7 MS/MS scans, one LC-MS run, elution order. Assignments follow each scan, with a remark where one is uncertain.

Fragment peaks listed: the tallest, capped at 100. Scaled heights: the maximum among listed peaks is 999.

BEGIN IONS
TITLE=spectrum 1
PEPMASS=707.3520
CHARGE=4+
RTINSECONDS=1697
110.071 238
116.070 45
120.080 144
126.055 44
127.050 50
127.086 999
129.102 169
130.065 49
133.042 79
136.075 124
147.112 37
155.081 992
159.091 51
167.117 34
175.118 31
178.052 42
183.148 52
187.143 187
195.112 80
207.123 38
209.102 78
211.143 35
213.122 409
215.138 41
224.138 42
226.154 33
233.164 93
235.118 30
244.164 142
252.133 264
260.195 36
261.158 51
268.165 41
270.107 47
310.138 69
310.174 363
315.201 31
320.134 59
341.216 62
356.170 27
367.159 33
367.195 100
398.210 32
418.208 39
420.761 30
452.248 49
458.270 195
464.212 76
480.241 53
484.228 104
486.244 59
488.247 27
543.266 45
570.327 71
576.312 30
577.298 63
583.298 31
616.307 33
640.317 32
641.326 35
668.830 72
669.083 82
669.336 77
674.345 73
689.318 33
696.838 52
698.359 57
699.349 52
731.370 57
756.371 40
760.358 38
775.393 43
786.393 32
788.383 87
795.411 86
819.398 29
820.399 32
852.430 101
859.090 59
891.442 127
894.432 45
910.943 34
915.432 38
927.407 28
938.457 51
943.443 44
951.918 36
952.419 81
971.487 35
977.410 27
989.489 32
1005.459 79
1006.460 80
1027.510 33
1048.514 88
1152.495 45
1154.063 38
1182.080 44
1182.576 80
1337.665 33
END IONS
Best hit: GPPPDGPLPLGPC(cam)PHGPPPHGPPPHGPPP
Reliability: 99%
Fragment ions: 127.086 a2, 155.081 b2, 213.122 y2, 310.174 y3, 252.133 b3, 110.071 immonium H, 891.442 y27+++, 852.430 y9, 367.195 y4, 1048.514 y21++, 795.411 y8, 669.083 y27++++ M+1, 195.112 y2-H2O, 133.042 immonium C(cam), 669.336 y14++, 464.212 b5, 668.830 y27++++, 310.138 internal PPD, 577.298 internal PPDGPL, 859.090 y26+++, 486.244 internal PHGPP, 731.370 b8, 698.359 y7, 480.241 internal PDGPL, 183.148 internal PL-CO, 699.349 y21+++, 270.107 internal PDG, 116.070 y1, 943.443 y19++, 224.138 a3, 268.165 internal GPL, 207.123 internal PH-CO, 211.143 internal PL, 1337.665 y14, 367.159 internal PPDG, 989.489 y10, 786.393 y16++, 398.210 y8++, 583.298 internal PHGPPP, 235.118 internal PH

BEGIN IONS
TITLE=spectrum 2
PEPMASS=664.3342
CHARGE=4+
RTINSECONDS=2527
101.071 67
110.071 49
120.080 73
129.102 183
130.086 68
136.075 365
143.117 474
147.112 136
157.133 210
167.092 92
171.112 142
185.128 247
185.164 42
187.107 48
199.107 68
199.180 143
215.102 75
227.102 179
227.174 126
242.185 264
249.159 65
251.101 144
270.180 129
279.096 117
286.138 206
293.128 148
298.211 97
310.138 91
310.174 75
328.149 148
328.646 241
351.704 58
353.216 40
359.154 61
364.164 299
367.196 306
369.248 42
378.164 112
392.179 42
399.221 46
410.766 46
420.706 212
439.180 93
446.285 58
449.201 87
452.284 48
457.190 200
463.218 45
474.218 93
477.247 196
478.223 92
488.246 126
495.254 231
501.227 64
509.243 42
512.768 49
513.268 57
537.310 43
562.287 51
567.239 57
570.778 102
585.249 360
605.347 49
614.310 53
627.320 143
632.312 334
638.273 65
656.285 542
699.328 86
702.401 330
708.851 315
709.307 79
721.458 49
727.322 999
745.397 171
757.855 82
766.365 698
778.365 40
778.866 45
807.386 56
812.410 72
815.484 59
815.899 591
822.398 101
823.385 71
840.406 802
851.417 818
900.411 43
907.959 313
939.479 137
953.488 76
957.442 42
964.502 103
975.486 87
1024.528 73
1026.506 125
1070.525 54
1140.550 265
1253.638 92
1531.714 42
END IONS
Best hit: unidentified

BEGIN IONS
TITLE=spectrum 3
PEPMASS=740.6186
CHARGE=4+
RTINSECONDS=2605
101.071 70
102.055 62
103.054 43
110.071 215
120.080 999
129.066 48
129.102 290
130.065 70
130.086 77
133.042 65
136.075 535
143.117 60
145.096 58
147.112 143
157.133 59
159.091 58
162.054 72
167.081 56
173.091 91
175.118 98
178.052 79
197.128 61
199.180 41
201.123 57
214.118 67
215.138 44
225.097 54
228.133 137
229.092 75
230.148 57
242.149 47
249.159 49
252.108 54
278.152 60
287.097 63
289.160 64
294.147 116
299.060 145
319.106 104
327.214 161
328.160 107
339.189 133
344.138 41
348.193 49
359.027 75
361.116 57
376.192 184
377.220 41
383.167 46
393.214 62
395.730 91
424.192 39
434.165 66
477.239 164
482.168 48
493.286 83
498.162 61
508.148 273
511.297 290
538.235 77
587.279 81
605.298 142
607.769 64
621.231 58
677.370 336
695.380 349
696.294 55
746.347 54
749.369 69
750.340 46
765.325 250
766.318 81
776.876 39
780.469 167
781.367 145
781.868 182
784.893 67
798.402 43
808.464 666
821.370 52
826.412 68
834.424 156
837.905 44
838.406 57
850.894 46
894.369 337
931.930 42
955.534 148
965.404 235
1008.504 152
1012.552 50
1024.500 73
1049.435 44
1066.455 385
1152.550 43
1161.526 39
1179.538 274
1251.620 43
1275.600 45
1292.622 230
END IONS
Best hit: (cam)-RLPSPSLFGNDVNNVLLTAEC(cam)QTSNR
Reliability: 70%
Fragment ions: 120.080 immonium F, 808.464 b7, 1066.455 y9, 695.380 b6, 894.369 y7, 677.370 b6-H2O, 511.297 b4, 1179.538 y10, 765.325 y6, 965.404 y8, 1292.622 y11, 376.192 y3, 780.469 a7, 477.239 y4, 327.214 b2, 834.424 b15++, 955.534 b8, 605.298 y5, 339.189 b6-H2O++, 294.147 y5-H2O++, 328.160 internal VNN, 175.118 y1, 173.091 internal TA, 395.730 b7-H2O++, 493.286 b4-H2O, 229.092 internal NN, 101.071 immonium Q, 214.118 internal VN, 784.893 b14++, 434.165 internal FGND, 133.042 immonium C(cam), 289.160 y2, 287.097 internal GND, 102.055 immonium E, 197.128 internal LT-H2O, 145.096 internal TA-CO, 361.116 internal AEC(cam), 201.123 internal SL, 1012.552 b9, 348.193 b6++, 383.167 y6++, 1275.600 y11-NH3, 1049.435 y9-NH3, 215.138 internal LT, 1161.526 y10-H2O

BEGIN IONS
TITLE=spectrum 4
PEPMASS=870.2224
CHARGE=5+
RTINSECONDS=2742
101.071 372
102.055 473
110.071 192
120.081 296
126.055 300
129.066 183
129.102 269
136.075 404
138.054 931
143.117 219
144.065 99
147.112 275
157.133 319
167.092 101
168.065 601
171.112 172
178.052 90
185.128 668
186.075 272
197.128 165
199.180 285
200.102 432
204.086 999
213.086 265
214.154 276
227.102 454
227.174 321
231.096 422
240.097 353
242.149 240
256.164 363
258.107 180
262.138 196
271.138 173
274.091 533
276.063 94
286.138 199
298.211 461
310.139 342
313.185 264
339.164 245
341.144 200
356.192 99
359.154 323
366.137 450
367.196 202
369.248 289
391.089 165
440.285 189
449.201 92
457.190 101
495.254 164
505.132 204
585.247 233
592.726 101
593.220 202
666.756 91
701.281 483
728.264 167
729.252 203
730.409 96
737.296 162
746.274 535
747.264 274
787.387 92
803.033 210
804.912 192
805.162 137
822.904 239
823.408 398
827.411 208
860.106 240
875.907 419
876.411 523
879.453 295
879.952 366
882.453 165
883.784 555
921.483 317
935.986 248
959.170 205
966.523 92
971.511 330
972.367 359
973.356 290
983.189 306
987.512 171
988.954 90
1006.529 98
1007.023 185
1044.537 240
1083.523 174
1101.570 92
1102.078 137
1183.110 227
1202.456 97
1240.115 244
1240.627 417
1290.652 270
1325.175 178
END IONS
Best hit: QLNC(cam)DDPETEQAALLAVDYINSHIH(cam)QGYKHVLNQIDK
Reliability: 15%
Other candidates: QLNC(cam)DDPETEQAALLAVDYINSH(cam)IHQGYKHVLNQIDK (confidence 15%)
Positional isomers that this scan does not fully resolve.
Fragment ions, taking the likeliest candidate: 883.784 y22+++, 746.274 b6, 102.055 immonium E, 298.211 internal ALL, 1240.627 y20++ M+1, 136.075 immonium Y, 101.071 a1, 256.164 internal AAL, 972.367 b8, 359.154 internal TEQ, 921.483 y23+++, 369.248 internal AALL, 214.154 a2, 147.112 y1, 129.102 y1-H2O, 339.164 b3-NH3, 1240.115 y20++, 1044.537 y17++, 860.106 y21+++, 242.149 b2, 585.247 internal PETEQ, 959.170 y24+++, 505.132 internal NC(cam)DD, 729.252 b6-NH3, 341.144 internal TEQ-H2O, 286.138 internal AVD, 262.138 y2, 110.071 immonium H, 1325.175 y22++, 271.138 internal QAA, 987.512 y16++, 728.264 b6-H2O, 391.089 internal C(cam)DD, 457.190 internal PETE, 356.192 b3, 1006.529 y26+++, 1202.456 b10, 730.409 y6, 449.201 internal AVDY, 966.523 y8

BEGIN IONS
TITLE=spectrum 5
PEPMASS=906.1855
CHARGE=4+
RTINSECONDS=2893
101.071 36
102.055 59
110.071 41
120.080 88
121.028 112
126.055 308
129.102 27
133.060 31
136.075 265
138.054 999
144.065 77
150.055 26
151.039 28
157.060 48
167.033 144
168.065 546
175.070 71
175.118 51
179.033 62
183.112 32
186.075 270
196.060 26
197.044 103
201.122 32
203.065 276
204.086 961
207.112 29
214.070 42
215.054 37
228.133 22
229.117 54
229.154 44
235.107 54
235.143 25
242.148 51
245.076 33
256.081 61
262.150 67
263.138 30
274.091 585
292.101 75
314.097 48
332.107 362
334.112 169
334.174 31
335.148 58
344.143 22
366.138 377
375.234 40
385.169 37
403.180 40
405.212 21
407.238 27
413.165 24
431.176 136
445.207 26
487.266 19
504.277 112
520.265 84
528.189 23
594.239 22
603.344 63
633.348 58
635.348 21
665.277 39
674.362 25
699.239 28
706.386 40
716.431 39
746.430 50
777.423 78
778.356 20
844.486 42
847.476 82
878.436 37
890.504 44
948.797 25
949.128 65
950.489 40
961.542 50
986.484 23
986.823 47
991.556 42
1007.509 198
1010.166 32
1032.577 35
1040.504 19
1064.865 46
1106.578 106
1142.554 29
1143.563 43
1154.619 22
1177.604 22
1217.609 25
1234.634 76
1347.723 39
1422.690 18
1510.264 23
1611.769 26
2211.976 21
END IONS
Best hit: SDEVYALGAFDGLHTVEGSYYLQVC(cam)TLLK(cam)C(cam)R
Reliability: 90%
Fragment ions: 332.107 b3, 203.065 b2, 136.075 immonium Y, 1007.509 y7, 431.176 b4, 504.277 internal YLQV, 1106.578 y8, 120.080 immonium F, 520.265 y3, 847.476 y6, 1234.634 y9, 175.070 a2, 949.128 y24+++ M+1, 102.055 immonium E, 335.148 y2, 633.348 y4, 175.118 y1, 242.148 internal ALG, 746.430 y5, 314.097 b3-H2O, 986.823 y25+++ M+1, 110.071 immonium H, 403.180 a4, 665.277 b6, 1347.723 y10, 101.071 immonium Q, 1010.166 y26+++, 334.174 internal VYA, 1142.554 y18++, 948.797 y24+++, 674.362 y10++, 1217.609 y9-NH3, 413.165 b4-H2O, 986.484 y25+++, 344.143 internal DEV, 594.239 b5, 405.212 internal YLQ, 778.356 b7, 1422.690 y24++

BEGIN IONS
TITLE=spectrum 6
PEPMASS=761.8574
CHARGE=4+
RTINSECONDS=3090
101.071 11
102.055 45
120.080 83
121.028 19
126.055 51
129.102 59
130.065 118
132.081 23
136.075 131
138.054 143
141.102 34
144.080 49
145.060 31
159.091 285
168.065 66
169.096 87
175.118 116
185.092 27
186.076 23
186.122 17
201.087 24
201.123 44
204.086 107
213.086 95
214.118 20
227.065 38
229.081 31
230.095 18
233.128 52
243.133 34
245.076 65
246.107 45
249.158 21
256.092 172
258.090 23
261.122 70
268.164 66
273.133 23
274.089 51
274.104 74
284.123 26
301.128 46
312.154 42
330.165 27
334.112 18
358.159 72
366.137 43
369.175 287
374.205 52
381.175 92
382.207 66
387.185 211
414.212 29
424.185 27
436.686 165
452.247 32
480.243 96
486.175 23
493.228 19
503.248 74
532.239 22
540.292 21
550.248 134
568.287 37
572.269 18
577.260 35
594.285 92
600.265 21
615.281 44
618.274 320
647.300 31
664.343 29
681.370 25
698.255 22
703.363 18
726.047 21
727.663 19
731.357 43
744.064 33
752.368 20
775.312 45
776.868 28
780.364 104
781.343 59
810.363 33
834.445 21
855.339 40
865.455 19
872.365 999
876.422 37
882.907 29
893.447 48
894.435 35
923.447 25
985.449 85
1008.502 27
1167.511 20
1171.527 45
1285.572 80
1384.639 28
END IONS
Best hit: (cam)-DTLYPYLEDIPDPAVNWIPC(cam)NNPDR
Reliability: 70%
Other candidates: D(cam)TLYPYLEDIPDPAVNWIPC(cam)NNPDR (confidence 5%)
Positional isomers that this scan does not fully resolve.
Fragment ions, taking the likeliest candidate: 872.365 y7, 618.274 internal PYLED, 369.175 b3-H2O, 159.091 immonium W, 387.185 b3, 256.092 b2-H2O, 436.686 y7++, 550.248 b4, 136.075 immonium Y, 175.118 y1, 480.243 internal PDPAV, 213.086 internal PD, 381.175 internal PDPA, 594.285 internal PDPAVN, 169.096 internal PA, 985.449 y8, 1285.572 y10, 274.104 b2, 503.248 internal PYLE, 358.159 internal LED, 261.122 internal YP, 268.164 internal PAV, 382.207 internal PAVN, 245.076 internal ED, 374.205 internal LYP, 233.128 internal YP-CO, 301.128 internal NW, 775.312 y6, 102.055 immonium E, 1171.527 y9, 246.107 a2, 615.281 y5, 731.357 internal PYLEDI, 855.339 y7-NH3, 227.065 internal ED-H2O, 568.287 internal PAVNW, 577.260 y9-H2O++, 141.102 internal PA-CO, 243.133 internal LE, 810.363 b6, 145.060 a1, 647.300 b5, 882.907 y15++, 414.212 internal NWI, 776.868 y13++, 1384.639 y11, 424.185 internal YPY, 185.092 internal PD-CO, 284.123 internal DPA, 681.370 internal PAVNWI, 923.447 b7, 486.175 internal PC(cam)NN, 258.090 internal PC(cam), 273.133 internal NW-CO, 532.239 b4-H2O, 698.255 internal PC(cam)NNPD, 214.118 internal VN, 1167.511 b9, 493.228 y8++, 230.095 internal PC(cam)-CO, 186.122 internal VN-CO

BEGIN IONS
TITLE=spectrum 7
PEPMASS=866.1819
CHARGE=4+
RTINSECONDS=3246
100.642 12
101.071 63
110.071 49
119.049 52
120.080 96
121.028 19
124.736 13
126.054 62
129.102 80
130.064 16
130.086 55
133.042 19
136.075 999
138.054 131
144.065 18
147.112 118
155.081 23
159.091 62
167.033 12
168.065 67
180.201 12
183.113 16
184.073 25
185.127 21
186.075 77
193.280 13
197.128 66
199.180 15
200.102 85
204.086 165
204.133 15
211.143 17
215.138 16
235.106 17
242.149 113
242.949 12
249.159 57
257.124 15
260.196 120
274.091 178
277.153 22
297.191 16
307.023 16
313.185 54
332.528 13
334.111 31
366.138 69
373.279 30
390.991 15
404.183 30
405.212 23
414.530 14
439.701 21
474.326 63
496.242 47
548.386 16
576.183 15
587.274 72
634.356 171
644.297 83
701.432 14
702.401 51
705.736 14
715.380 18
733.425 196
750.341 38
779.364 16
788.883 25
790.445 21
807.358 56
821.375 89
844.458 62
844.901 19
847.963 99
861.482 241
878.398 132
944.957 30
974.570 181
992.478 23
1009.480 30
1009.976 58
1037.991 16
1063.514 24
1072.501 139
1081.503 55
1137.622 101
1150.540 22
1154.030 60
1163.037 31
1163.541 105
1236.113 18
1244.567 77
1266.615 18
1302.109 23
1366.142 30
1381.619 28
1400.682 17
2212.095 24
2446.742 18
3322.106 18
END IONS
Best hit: (cam)-RSDEVYALGAFDGLHTVEGSYYLQVC(cam)TLLK
Reliability: 35%
Other candidates: RSD(cam)EVYALGAFDGLHTVEGSYYLQVC(cam)TLLK (confidence 15%); RSDE(cam)VYALGAFDGLHTVEGSYYLQVC(cam)TLLK (confidence 15%)
Positional isomers that this scan does not fully resolve.
Fragment ions, taking the likeliest candidate: 136.075 immonium Y, 861.482 y7, 733.425 y6, 974.570 y8, 634.356 y5, 1072.501 b20-H2O++, 878.398 b7, 260.196 y2, 147.112 y1, 242.149 internal LQ, 1137.622 y9, 120.080 immonium F, 644.297 b5, 129.102 y1-H2O, 1244.567 b22++, 197.128 internal TL-H2O, 474.326 y4, 101.071 immonium Q, 844.458 y7-NH3, 1154.030 b21-H2O++, 1009.976 b18++ M+1, 249.159 internal YL-CO, 807.358 b6, 130.086 y1-NH3, 1081.503 b20++, 313.185 internal ALGA, 110.071 immonium H, 496.242 b8++, 1163.037 b21++, 404.183 b6++, 373.279 y3, 1009.480 b18++, 944.957 b17++, 405.212 internal YLQ, 277.153 internal YL, 439.701 b7++, 185.127 internal AL, 844.901 b15++, 133.042 immonium C(cam), 1266.615 b11, 1236.113 y22++, 235.106 internal YA, 215.138 internal TL, 1037.991 b19++, 779.364 a6

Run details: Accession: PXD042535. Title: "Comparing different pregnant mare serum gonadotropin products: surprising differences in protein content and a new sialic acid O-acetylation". The sample originates from Equus caballus. 50 µg of each product digested by modified FASP (3K MWCO filter, DTT reduction, iodoacetamide alkylation) with trypsin or GluC for 16 h, C18 ZipTip desalting; LC-MS/MS on Q Exactive. Experimental condition: material: pregnant mare serum gonadotropin product; product: company A. Cleavage enzyme: trypsin. Measurements were performed with Q Exactive as the instrument.